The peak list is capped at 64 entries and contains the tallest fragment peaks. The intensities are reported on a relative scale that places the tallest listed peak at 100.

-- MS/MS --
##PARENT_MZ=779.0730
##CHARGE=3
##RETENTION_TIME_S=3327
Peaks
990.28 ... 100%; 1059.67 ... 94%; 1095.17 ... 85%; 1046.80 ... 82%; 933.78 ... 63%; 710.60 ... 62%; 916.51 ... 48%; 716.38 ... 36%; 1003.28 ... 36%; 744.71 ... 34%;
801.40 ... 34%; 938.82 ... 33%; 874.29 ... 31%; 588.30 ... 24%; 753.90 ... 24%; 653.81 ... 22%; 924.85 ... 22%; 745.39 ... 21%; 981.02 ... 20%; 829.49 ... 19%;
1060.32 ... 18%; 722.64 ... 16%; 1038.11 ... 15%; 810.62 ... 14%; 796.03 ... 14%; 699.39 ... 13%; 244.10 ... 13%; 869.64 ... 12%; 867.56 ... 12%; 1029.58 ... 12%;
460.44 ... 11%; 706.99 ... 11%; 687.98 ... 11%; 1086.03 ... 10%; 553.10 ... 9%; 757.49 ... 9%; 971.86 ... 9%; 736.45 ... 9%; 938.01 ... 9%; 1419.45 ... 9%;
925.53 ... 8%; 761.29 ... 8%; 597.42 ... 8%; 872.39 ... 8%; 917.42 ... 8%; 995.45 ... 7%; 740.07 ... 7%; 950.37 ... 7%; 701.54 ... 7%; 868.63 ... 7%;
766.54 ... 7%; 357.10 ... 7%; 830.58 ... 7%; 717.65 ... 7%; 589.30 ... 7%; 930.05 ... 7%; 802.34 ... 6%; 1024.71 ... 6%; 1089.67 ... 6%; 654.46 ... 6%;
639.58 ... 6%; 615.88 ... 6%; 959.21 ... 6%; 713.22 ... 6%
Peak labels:
| m/z | ion |
|---|---|
| 244.10 | b2 |
| 357.10 | b3 |
| 460.44 | y4 |
| 588.30 | y5 |
| 653.81 | b10^2 |
| 699.39 | y6-NH3 |
| 701.54 | b11-H2O^2 |
| 710.60 | b11^2 |
| 716.38 | y6 |
| 722.64 | y12^2 |
| 745.39 | b6 |
| 753.90 | b12^2 |
| 796.03 | y13^2 |
| 801.40 | b13-H2O^2 |
| 810.62 | b13^2 |
| 829.49 | y7 |
| 830.58 | y7+i |
| 869.64 | y14^2 |
| 874.29 | b14^2 |
| 916.51 | y8 |
| 917.42 | y8+i |
| 933.78 | y15^2 |
| 938.82 | b15^2 |
| 981.02 | y16-H2O^2 |
| 990.28 | y16^2 |
| 1003.28 | b16^2 |
| 1029.58 | y9 |
| 1046.80 | y17^2 |
| 1059.67 | b17^2 |
| 1086.03 | b18-H2O^2 |
| 1095.17 | b18^2 |
First choice: DQIIQM[+15.9949]FREELSLQQEIAK
Certainty: almost certain
Not ruled out: n/a
Elemental formula: C101H167N27O34S | Share of listed intensity explained: 76% | Cleavages seen: 15 of 18 | Observed mass: 2334.197 Da | Residues whose order the peaks leave open: D1-Q2, R8-E10

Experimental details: Sample details: organism: Thraustochytrium sp; strain: ATCC 26185; material: cells; treatment: NaCl 0 g/L. Digestion protease: trypsin. Fragmented by CID. The fragment scans are low resolution (about ±0.5 m/z).